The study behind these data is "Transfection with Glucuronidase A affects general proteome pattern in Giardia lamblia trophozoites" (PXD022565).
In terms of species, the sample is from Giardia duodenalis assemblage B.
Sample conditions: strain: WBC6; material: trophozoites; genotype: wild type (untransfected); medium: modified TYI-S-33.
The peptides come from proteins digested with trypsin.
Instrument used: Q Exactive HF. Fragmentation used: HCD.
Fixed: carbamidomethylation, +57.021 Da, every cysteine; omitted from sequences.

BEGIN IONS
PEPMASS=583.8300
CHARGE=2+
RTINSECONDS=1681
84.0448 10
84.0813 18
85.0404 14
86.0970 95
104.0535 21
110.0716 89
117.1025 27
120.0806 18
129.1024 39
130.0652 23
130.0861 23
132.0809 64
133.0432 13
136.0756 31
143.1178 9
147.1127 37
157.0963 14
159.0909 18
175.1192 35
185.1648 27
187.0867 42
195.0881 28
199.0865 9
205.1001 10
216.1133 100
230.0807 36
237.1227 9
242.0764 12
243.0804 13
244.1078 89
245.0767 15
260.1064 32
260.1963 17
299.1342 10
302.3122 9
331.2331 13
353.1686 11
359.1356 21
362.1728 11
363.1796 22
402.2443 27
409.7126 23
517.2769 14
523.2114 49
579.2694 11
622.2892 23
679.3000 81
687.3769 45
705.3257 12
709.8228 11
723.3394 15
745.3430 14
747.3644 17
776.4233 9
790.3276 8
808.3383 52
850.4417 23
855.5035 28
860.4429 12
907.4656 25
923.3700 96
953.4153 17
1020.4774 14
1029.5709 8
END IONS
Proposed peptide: HGENAITIAIK (almost certain)
Elemental formula: C51H87N15O16
Monoisotopic mass: 1165.6455 Da
Backbone bonds with an ion: 6 of 10
Annotation: 147.1127 -> y1; 260.1963 -> y2; 331.2331 -> y3; 195.0881 -> b2; 622.2892 -> b6; 723.3394 -> b7; 362.1728 -> b7++; 907.4656 -> b9; 129.1024 -> y1-H2O; 130.0861 -> y1-NH3; 705.3257 -> b7-H2O; 353.1686 -> b7-H2O++; 409.7126 -> b8-H2O++; 84.0448 -> imm. E-H2O; 84.0813 -> imm. K-NH3; 86.0970 -> imm. L/I; 110.0716 -> imm. H
Probable second peptide in the scan: GWDEGVCGMR, 2+, precursor 583.74. Ions: 175.1192 -> y1; 244.1078 -> b2; 359.1356 -> b3; 363.1796 -> y3; 523.2114 -> y4; 679.3000 -> y6; 808.3383 -> y7; 923.3700 -> y8